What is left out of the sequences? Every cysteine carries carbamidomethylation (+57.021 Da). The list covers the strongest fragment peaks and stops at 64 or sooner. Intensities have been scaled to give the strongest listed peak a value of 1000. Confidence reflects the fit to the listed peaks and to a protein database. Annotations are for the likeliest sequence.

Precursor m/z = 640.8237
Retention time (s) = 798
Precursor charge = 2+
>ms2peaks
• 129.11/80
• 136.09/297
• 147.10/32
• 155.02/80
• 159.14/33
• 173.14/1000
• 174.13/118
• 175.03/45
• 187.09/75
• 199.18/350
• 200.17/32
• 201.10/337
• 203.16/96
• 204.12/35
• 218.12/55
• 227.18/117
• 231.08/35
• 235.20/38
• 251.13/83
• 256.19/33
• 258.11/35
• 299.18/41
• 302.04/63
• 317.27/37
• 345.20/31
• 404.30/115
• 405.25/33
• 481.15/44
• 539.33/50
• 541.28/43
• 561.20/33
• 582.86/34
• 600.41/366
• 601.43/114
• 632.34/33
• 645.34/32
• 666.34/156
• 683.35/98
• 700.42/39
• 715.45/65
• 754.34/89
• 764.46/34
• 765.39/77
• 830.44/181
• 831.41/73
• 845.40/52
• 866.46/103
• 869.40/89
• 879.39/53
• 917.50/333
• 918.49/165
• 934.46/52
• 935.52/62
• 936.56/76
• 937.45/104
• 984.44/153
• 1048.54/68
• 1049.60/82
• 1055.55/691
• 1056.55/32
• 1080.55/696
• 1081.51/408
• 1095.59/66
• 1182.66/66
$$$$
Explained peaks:
- 147.10: y1
- 218.12: y2
- 317.27: y3
- 404.30: y4
- 600.41: y6
- 715.45: y7
- 830.44: y8
- 917.50: y9
- 1080.55: y10
- 201.10: b2
- 129.11: y1-H2O
- 299.18: y3-H2O
- 173.14: a2
- 936.56: a9
- 136.09: imm(Y)
- 405.25: y4 13C
- 601.43: y6 13C
- 831.41: y8 13C
- 918.49: y9 13C
- 1081.51: y10 13C
Best match: TVYSDDPVSVAK (0.99)
Modified residues: none
Chemical formula: C56H89N13O21
Theoretical neutral mass: 1279.6296 Da
Error: +2.5 ppm
Bonds covered: 9 of 11
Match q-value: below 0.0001
From protein: 1-(5-phosphoribosyl)-5-[(5-phosphoribosylamino)methylideneamino] imidazole-4-carboxamide isomerase (hisA, A9A5X1)
Species: Nitrosopumilus maritimus
Observed mass: 1279.633 Da
Stretches of unproven order: T1-V2, P7-V8

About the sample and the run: The sample originates from Nitrosopumilus maritimus SCM1. Mid-exponential cells; proteins extracted by modified bead-beating method, trypsin digested; LC-MS/MS on Dionex nanoLC coupled to Thermo Orbitrap Fusion. Recorded for this sample: strain: SCM1; material: whole cells; medium: trace metal clean medium with 1 mM ammonia. Digestion protease: trypsin. The mass spectrometer was Orbitrap Fusion. Fragment m/z values are accurate only to about 0.5.